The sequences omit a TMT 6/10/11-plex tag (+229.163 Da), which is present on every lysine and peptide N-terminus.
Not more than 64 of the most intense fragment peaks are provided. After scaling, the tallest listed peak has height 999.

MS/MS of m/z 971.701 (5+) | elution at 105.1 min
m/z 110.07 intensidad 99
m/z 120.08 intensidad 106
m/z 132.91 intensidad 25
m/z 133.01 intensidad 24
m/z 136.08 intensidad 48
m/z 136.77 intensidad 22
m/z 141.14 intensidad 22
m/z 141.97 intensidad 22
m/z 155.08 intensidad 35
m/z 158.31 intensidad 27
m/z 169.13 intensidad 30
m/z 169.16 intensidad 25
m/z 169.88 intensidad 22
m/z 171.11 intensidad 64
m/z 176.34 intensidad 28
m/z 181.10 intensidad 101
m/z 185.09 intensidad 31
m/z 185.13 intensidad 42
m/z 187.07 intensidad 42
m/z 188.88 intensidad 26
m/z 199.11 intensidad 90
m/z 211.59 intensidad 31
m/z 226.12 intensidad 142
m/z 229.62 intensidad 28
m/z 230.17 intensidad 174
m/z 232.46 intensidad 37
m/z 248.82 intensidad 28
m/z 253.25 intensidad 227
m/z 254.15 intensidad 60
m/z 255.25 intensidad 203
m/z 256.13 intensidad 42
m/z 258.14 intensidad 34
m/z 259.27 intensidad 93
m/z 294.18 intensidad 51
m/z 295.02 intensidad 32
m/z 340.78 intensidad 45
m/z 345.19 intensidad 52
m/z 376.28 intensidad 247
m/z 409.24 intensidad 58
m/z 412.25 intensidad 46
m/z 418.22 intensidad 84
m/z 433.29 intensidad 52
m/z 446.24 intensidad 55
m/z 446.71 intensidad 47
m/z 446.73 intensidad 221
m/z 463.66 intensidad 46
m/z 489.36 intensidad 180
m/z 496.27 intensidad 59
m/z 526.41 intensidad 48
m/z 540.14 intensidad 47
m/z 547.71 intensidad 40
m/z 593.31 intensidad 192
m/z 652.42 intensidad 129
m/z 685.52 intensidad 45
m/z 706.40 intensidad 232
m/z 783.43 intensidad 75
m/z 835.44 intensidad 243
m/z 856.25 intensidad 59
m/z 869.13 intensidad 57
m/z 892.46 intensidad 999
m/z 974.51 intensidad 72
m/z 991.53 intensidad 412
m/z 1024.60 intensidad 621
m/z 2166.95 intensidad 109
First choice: DTFLEGVLASLPTLGAGESAFNIHFEWDHEM(ox)GIPGAFYIK 90%
Mods: oxidation on M31; Elemental formula: C220[13C]8H335N49[15N]2O64S; Calculated mass: 4853.4457 Da; Matched intensity: 64%; Bond coverage: 10 of 39; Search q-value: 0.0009; Neutral mass: 4853.469 Da; Order not shown by the fragments: D1-T2, L8-I33, P34-F37
Fragment assignments:
imm H	110.07
imm F	120.08
imm Y	136.08
int(PG)	155.08
int(LG)	171.11
int(PT-H2O)	181.10
int(LA)	185.13
int(EG)	187.07
int(PT)	199.11
int(PGA)	226.12
tag ion	230.17
y1	376.28
b2	446.24
y2	489.36
b3	593.31
y3	652.42
b4	706.40
b5	835.44
b6	892.46
b7	991.53
y7	1024.60

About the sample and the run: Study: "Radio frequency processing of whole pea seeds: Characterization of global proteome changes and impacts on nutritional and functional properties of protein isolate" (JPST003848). The biological source of the sample is Lathyrus oleraceus subsp. oleraceus. Conditions of this sample: material: seed protein isolate. Protease: trypsin. Recorded on Q Exactive.